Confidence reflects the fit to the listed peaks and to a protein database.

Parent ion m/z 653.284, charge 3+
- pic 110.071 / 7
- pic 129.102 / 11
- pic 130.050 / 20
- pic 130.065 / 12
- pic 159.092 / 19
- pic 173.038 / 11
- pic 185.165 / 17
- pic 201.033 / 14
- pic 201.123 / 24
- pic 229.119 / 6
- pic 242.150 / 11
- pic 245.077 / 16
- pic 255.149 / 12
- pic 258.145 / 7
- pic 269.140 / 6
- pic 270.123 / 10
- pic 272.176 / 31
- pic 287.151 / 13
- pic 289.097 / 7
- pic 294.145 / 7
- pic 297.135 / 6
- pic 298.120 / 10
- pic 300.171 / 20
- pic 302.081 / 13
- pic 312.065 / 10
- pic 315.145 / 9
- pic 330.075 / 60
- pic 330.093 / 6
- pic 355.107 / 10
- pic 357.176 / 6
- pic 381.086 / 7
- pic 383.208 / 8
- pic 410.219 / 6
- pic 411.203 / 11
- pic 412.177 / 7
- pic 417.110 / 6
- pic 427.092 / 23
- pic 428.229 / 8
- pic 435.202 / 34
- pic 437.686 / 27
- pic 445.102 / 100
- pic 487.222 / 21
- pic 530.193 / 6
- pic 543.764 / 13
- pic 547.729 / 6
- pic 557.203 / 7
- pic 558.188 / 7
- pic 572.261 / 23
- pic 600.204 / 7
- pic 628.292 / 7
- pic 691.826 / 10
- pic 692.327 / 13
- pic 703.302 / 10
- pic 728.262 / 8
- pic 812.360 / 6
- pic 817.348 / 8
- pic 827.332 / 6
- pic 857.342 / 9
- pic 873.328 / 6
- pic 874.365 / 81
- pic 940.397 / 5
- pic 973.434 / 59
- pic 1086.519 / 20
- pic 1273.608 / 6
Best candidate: C(+39.99)GEDLQWLVGNMHC(+57.02)QK - 0.75
Measured neutral mass: 1956.830 Da
Matched peaks:
- pic 110.071 / 7 [Imm-H]
- pic 129.102 / 11 [y1-H2O]
- pic 130.050 / 20 [n/a]
- pic 130.065 / 12 [n/a]
- pic 159.092 / 19 [Imm-W]
- pic 173.038 / 11 [a2]
- pic 185.165 / 17 [n/a]
- pic 201.033 / 14 [b2]
- pic 201.123 / 24 [int DL-CO]
- pic 229.119 / 6 [int DL]
- pic 242.150 / 11 [int LQ]
- pic 245.077 / 16 [int ED]
- pic 255.149 / 12 [n/a]
- pic 258.145 / 7 [y2-NH3]
- pic 269.140 / 6 [n/a]
- pic 270.123 / 10 [n/a]
- pic 272.176 / 31 [int WL-CO]
- pic 287.151 / 13 [int QW-CO]
- pic 289.097 / 7 [int C(+57.02)Q]
- pic 294.145 / 7 [n/a]
- pic 297.135 / 6 [n/a]
- pic 298.120 / 10 [n/a]
- pic 300.171 / 20 [int WL]
- pic 302.081 / 13 [a3]
- pic 312.065 / 10 [b3-H2O]
- pic 315.145 / 9 [int QW]
- pic 330.075 / 60 [b3]
- pic 330.093 / 6 [n/a]
- pic 355.107 / 10 [n/a]
- pic 357.176 / 6 [int DLQ]
- pic 381.086 / 7 [n/a]
- pic 383.208 / 8 [n/a]
- pic 410.219 / 6 [n/a]
- pic 411.203 / 11 [n/a]
- pic 412.177 / 7 [n/a]
- pic 417.110 / 6 [a4]
- pic 427.092 / 23 [b4-H2O]
- pic 428.229 / 8 [int LQW]
- pic 435.202 / 34 [y3]
- pic 437.686 / 27 [y7 2+]
- pic 445.102 / 100 [b4]
- pic 487.222 / 21 [y8 2+]
- pic 530.193 / 6 [a5]
- pic 543.764 / 13 [y9 2+]
- pic 547.729 / 6 [n/a]
- pic 557.203 / 7 [n/a]
- pic 558.188 / 7 [b5]
- pic 572.261 / 23 [y4]
- pic 600.204 / 7 [n/a]
- pic 628.292 / 7 [y10-NH3 2+]
- pic 691.826 / 10 [n/a]
- pic 692.327 / 13 [n/a]
- pic 703.302 / 10 [y5]
- pic 728.262 / 8 [n/a]
- pic 812.360 / 6 [n/a]
- pic 817.348 / 8 [y6]
- pic 827.332 / 6 [n/a]
- pic 857.342 / 9 [y7-NH3]
- pic 873.328 / 6 [n/a]
- pic 874.365 / 81 [y7]
- pic 940.397 / 5 [n/a]
- pic 973.434 / 59 [y8]
- pic 1086.519 / 20 [y9]
- pic 1273.608 / 6 [n/a]

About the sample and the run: Proteins were digested with trypsin. Instrument of acquisition: Q Exactive.